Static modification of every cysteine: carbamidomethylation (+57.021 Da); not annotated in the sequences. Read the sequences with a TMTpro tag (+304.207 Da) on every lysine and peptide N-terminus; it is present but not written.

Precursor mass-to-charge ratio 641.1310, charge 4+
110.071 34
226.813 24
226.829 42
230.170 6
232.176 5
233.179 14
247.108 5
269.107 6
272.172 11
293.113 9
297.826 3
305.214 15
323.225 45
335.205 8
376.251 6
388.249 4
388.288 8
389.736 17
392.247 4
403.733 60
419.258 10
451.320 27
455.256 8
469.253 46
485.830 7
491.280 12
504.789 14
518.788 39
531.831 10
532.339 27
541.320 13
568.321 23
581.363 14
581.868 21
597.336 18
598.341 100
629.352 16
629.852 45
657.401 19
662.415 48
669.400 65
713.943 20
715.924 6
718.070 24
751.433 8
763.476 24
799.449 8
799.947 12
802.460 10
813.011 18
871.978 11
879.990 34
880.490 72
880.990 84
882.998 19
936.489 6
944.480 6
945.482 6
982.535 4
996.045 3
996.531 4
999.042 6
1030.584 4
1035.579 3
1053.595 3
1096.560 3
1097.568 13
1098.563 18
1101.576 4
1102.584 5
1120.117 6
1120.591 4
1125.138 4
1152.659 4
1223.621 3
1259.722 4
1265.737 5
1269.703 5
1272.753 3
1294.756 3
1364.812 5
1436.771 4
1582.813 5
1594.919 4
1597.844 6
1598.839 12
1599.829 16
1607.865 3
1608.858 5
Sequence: NLHHMVVIVEDSKK 0.99
Precursor error: -1.2 ppm
Explained intensity: 31%
Backbone bonds with an ion: 10 of 13
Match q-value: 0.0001
Protein match: diphosphomevalonate decarboxylase (Bd1629, Q6MMJ9)
Organism: Bdellovibrio bacteriovorus
Measured neutral mass: 2560.495 Da
Ion assignments:
immonium H: 110.071
whole tag: 305.214
b3^2+: 335.205
b4^2+: 403.733
b1: 419.258
y1: 451.320
b5^2+: 469.253
y3^2+: 485.830
b6^2+: 518.788
b2: 532.339
b7^2+: 568.321
y6^2+: 657.401
b3: 669.400
y7^2+: 713.943
y8^2+: 763.476
y9^2+: 813.011

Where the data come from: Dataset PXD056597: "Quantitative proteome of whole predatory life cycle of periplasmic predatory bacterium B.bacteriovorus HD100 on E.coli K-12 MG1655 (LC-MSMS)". Derived from Bdellovibrio bacteriovorus HD100. Protease for the digest: trypsin. The instrument used was Orbitrap Fusion Lumos.